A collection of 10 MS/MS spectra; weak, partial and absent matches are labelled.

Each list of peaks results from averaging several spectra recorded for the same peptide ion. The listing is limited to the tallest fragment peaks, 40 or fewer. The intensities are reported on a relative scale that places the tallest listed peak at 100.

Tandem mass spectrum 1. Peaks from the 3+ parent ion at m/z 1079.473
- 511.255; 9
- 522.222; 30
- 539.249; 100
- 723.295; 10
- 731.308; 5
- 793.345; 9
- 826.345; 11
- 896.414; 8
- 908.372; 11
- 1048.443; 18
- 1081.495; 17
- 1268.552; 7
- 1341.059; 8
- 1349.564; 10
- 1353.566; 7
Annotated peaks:
| m/z | ion |
|---|---|
| 723.295 | y7 |
| 908.372 | y9 |
| 1353.566 | y13 |
| 539.249 | b6 |
| 896.414 | b9 |
| 1268.552 | b14 |
| 522.222 | b6-NH3 |
| 511.255 | a6 |
Leading candidate: GGNPNVPPYSGGGNPGYPGGSPGYQGQGGNSNFQ
Assignment confidence: uncertain, 60%

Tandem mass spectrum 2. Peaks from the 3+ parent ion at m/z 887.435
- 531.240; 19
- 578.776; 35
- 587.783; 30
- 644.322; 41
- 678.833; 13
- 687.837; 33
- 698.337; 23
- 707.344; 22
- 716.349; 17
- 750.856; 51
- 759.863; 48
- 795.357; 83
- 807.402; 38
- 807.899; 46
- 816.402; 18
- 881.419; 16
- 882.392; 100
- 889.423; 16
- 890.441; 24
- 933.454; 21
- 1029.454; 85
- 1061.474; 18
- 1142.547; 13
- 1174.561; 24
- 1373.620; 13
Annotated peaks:
| m/z | ion |
|---|---|
| 795.357 | y6 |
| 882.392 | y7 |
| 1029.454 | y8 |
| 1142.547 | y9 |
| 1373.620 | y12 |
| 1061.474 | b9 |
| 531.240 | b9++ |
| 1174.561 | b10 |
| 587.783 | b10++ |
| 644.322 | b11++ |
| 687.837 | b12++ |
| 716.349 | b13++ |
| 759.863 | b14++ |
| 816.402 | b15++ |
| 933.454 | b17++ |
| 578.776 | b10-H2O++ |
| 678.833 | b12-H2O++ |
| 707.344 | b13-H2O++ |
| 750.856 | b14-H2O++ |
| 807.402 | b15-H2O++ |
| 807.899 | b15-NH3++ |
| 881.419 | prec-H2O+++ |
Leading candidate: EFRPESIDSILSGSLFSPEYQMK
Assignment confidence: probable, 90%
Theoretical neutral mass: 2659.2840 Da
Order not fixed by the main ion series: E1-S9, P18-K23

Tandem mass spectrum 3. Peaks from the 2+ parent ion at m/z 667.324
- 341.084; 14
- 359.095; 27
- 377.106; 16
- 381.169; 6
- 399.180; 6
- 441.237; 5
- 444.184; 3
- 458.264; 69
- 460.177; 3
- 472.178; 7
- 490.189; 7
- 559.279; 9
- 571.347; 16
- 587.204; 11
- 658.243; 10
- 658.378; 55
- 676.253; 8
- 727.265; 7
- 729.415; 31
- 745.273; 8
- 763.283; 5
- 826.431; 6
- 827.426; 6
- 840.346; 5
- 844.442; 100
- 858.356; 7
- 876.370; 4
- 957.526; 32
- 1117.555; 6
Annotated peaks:
| m/z | ion |
|---|---|
| 458.264 | y4 |
| 571.347 | y5 |
| 658.378 | y6 |
| 729.415 | y7 |
| 844.442 | y8 |
| 957.526 | y9 |
| 1117.555 | y10 |
| 559.279 | y10++ |
| 377.106 | b3 |
| 490.189 | b4 |
| 676.253 | b6 |
| 763.283 | b7 |
| 876.370 | b8 |
| 441.237 | y4-NH3 |
| 826.431 | y8-H2O |
| 827.426 | y8-NH3 |
| 359.095 | b3-H2O |
| 472.178 | b4-H2O |
| 587.204 | b5-H2O |
| 658.243 | b6-H2O |
| 745.273 | b7-H2O |
| 858.356 | b8-H2O |
| 460.177 | C[Carbamidomethyl]LN[Deamidated]A internal |
Leading candidate: ESC[Carbamidomethyl]LN[Deamidated]ASIPSVR
Assignment confidence: secure, 99%
Theoretical neutral mass: 1332.6344 Da
Order not fixed by the main ion series: E1-S2, P9-R12

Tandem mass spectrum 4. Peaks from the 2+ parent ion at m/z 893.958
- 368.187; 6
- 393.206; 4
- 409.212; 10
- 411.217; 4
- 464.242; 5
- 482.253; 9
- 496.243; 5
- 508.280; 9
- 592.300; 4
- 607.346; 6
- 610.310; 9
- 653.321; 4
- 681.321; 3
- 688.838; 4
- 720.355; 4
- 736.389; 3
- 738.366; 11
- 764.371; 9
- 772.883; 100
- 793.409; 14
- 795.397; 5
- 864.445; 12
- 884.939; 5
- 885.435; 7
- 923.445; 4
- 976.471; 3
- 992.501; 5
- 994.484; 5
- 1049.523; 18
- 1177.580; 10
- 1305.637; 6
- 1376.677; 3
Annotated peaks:
| m/z | ion |
|---|---|
| 409.212 | y3 |
| 508.280 | y4 |
| 607.346 | y5 |
| 736.389 | y6 |
| 793.409 | y7 |
| 864.445 | y8 |
| 992.501 | y9 |
| 1049.523 | y10 |
| 1177.580 | y11 |
| 1305.637 | y12 |
| 653.321 | y12++ |
| 1376.677 | y13 |
| 688.838 | y13++ |
| 772.883 | y15++ |
| 411.217 | b4 |
| 482.253 | b5 |
| 610.310 | b6 |
| 738.366 | b7 |
| 923.445 | b9 |
| 994.484 | b10 |
| 764.371 | y15-NH3++ |
| 393.206 | b4-H2O |
| 464.242 | b5-H2O |
| 592.300 | b6-H2O |
| 720.355 | b7-H2O |
| 976.471 | b10-H2O |
| 884.939 | prec-H2O++ |
| 885.435 | prec-NH3++ |
| 368.187 | PAAQ internal |
| 496.243 | PAAQQ internal |
Leading candidate: ELPAAQQGQAGEVVYAR
Assignment confidence: secure, 99%
Theoretical neutral mass: 1785.9010 Da
Order not fixed by the main ion series: E1-L2, P3-A4, Y15-R17

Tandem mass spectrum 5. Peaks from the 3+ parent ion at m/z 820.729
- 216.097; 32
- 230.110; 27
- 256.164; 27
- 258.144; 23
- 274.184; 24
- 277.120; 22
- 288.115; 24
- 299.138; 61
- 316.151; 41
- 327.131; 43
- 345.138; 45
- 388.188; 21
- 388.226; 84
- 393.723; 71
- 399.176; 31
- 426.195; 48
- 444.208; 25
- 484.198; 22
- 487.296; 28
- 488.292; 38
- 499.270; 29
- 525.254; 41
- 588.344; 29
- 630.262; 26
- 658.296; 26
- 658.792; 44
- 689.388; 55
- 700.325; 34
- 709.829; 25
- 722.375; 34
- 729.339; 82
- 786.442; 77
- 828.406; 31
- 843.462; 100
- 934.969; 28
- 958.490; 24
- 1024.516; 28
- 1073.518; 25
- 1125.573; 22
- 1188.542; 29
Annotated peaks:
| m/z | ion |
|---|---|
| 274.184 | y2 |
| 388.226 | y3 |
| 487.296 | y4 |
| 588.344 | y5 |
| 689.388 | y6 |
| 786.442 | y7 |
| 393.723 | y7++ |
| 843.462 | y8 |
| 958.490 | y9 |
| 1073.518 | y10 |
| 1188.542 | y11 |
| 709.829 | y13++ |
| 216.097 | b3 |
| 345.138 | b4 |
| 444.208 | b5 |
| 630.262 | b7 |
| 729.339 | b8 |
| 828.406 | b9 |
| 327.131 | b4-H2O |
| 426.195 | b5-H2O |
| 1024.516 | b11-H2O |
| 1125.573 | b12-H2O |
| 256.164 | GVV internal |
| 288.115 | ASE internal |
| 316.151 | SEV internal |
Leading candidate: GASEVEGVVTLTQ[Deamidated]DDDGPTTVNVR
Assignment confidence: secure, 99%
Theoretical neutral mass: 2459.1664 Da
Order not fixed by the main ion series: G1-S3, E6-G7, T10-L11, T12-Q13, V23-R24

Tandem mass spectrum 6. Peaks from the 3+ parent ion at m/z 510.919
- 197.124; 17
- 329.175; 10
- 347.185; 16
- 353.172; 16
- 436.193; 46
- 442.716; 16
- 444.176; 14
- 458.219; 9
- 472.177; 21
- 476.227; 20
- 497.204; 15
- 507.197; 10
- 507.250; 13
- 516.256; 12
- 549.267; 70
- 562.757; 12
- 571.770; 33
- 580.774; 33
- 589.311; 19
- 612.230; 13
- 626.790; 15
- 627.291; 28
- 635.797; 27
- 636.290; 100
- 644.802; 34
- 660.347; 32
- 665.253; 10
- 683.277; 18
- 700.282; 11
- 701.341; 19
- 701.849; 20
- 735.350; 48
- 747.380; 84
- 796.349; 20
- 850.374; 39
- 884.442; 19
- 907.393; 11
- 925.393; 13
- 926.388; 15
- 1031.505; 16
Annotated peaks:
| m/z | ion |
|---|---|
| 347.185 | y3 |
| 476.227 | y4 |
| 589.311 | y5 |
| 660.347 | y6 |
| 747.380 | y7 |
| 884.442 | y8 |
| 442.716 | y8++ |
| 1031.505 | y9 |
| 516.256 | y9++ |
| 580.774 | y10++ |
| 644.802 | y11++ |
| 701.341 | y12++ |
| 436.193 | b7++ |
| 329.175 | y3-H2O |
| 458.219 | y4-H2O |
| 507.250 | y9-H2O++ |
| 571.770 | y10-H2O++ |
| 635.797 | y11-H2O++ |
| 636.290 | y11-NH3++ |
| 353.172 | b3-H2O |
| 925.393 | b8-NH3 |
| 701.849 | y12++ M+1 |
| 926.388 | b8-NH3 M+1 |
Leading candidate: ELQEFHSALEEAK
Assignment confidence: secure, 99%
Theoretical neutral mass: 1529.7362 Da
Order not fixed by the main ion series: E11-K13

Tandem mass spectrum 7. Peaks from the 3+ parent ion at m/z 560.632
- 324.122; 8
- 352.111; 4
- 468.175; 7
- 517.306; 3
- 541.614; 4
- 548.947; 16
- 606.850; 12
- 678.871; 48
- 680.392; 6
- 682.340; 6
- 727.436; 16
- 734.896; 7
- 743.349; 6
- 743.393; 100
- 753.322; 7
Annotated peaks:
| m/z | ion |
|---|---|
| 517.306 | y5 |
| 727.436 | y7 |
| 606.850 | y11++ |
| 678.871 | y13++ |
| 743.393 | y14++ |
| 541.614 | y15+++ |
| 324.122 | b3 |
| 468.175 | b5 |
Leading candidate: GHEGSISERPLTAVAR
Assignment confidence: probable, 90%
Theoretical neutral mass: 1678.8751 Da
Order not fixed by the main ion series: G4-S5, I6-R9, P10-L11, T12-R16

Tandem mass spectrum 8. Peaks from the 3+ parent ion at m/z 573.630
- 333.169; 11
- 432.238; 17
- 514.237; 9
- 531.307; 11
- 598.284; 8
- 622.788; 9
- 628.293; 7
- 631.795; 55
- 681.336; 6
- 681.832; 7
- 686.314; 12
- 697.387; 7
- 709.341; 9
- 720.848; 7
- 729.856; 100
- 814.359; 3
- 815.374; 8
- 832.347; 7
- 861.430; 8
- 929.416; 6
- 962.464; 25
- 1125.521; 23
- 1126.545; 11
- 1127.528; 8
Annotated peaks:
| m/z | ion |
|---|---|
| 333.169 | y3 |
| 432.238 | y4 |
| 531.307 | y5 |
| 861.430 | y8 |
| 962.464 | y9 |
| 1125.521 | y10 |
| 631.795 | y11++ |
| 681.336 | y12++ |
| 729.856 | y13++ |
| 622.788 | y11-H2O++ |
| 720.848 | y13-H2O++ |
| 598.284 | PVHYT internal |
| 681.832 | y12++ M+1 |
Leading candidate: FIPVHYTSENVVEGK
Assignment confidence: secure, 99%
Theoretical neutral mass: 1717.8675 Da
Order not fixed by the main ion series: F1-I2, S8-N10, E13-K15

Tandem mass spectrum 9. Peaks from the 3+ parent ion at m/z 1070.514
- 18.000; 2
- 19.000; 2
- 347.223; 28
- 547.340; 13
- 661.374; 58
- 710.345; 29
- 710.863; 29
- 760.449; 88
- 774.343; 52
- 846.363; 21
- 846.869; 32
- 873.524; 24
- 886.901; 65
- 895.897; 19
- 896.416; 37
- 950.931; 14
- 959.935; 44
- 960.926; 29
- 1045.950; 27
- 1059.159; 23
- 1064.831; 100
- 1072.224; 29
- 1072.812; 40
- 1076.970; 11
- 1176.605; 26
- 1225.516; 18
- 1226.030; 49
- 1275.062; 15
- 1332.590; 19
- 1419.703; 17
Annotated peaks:
| m/z | ion |
|---|---|
| 347.223 | y3 |
| 547.340 | y5 |
| 661.374 | y6 |
| 760.449 | y7 |
| 873.524 | y8 |
| 1176.605 | y11 |
| 1419.703 | y13 |
| 710.345 | y13++ |
| 896.416 | y17++ |
| 774.343 | b15++ |
| 846.363 | b17++ |
| 895.897 | b18++ |
| 959.935 | b19++ |
| 1045.950 | b21++ |
| 1225.516 | b24++ |
| 1275.062 | b25++ |
| 886.901 | b18-H2O++ |
| 950.931 | b19-H2O++ |
| 1064.831 | prec-NH3+++ |
| 846.869 | b17++ M+1 |
| 1226.030 | b24++ M+1 |
Leading candidate: FITSDGHNTVGSTTEGSVQDGDMIVNLSSIK
Assignment confidence: probable, 90%
Theoretical neutral mass: 3208.5194 Da
Order not fixed by the main ion series: F1-T14, G16-S17, D22-M23, L27-S28, S29-K31

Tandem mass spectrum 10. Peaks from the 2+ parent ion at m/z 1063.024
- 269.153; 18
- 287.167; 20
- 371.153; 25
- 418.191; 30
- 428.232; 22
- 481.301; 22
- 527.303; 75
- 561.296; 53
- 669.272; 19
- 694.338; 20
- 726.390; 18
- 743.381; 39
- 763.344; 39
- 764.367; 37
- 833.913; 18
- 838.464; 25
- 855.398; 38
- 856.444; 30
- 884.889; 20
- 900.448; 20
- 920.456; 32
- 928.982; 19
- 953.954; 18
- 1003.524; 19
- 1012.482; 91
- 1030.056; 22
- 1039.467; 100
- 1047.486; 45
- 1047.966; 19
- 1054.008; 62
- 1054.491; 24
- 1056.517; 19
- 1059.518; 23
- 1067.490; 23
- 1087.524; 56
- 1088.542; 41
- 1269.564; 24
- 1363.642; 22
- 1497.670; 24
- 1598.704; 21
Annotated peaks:
| m/z | ion |
|---|---|
| 418.191 | y3 |
| 694.338 | y5 |
| 1067.490 | y9 |
| 1269.564 | y11 |
| 1497.670 | y13 |
| 1598.704 | y14 |
| 428.232 | b5 |
| 527.303 | b6 |
| 743.381 | b8 |
| 856.444 | b9 |
| 953.954 | y17-NH3++ |
| 838.464 | b9-H2O |
| 1054.008 | prec-H2O++ |
| 1054.491 | prec-NH3++ |
Leading candidate: GGSLLVTDLDSTNGTYINER
Assignment confidence: probable, 90%
Theoretical neutral mass: 2124.0335 Da
Order not fixed by the main ion series: G1-L5, D10-S11, T12-T15, Y16-I17, N18-R20

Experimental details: Derived from Zea mays. Fragmented using CID.